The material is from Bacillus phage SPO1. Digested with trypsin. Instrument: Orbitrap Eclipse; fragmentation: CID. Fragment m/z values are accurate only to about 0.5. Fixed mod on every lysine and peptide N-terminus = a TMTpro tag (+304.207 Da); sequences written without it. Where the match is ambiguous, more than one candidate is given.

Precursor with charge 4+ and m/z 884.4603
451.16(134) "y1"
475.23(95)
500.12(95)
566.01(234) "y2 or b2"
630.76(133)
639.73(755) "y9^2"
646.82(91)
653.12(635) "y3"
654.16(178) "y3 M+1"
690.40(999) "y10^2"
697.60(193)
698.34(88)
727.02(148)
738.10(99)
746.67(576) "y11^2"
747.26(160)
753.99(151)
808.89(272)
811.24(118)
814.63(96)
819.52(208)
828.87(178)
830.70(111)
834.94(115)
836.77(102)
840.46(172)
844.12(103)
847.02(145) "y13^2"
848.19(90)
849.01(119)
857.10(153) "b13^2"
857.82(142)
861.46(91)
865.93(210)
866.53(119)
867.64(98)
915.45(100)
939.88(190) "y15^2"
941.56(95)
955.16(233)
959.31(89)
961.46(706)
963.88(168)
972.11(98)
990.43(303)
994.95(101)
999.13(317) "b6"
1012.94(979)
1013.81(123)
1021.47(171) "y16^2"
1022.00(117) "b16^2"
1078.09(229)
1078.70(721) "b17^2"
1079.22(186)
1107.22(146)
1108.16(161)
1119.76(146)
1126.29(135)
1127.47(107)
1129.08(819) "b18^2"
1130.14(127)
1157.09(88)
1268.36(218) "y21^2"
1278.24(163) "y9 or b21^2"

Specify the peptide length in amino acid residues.
The peptide has 27 residues.

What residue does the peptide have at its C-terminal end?
The residue is lysine (K).

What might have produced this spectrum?
NM[Oxidation]VNGYPGQIVYGETVLTPSDINVSDK
Assignment confidence: 0.99

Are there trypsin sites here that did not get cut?
Zero.

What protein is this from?
Gp16.2 (16.2, B6V2Q7), residues 817 to 843.

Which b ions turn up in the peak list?
b6, b13, b16, b17 and b18.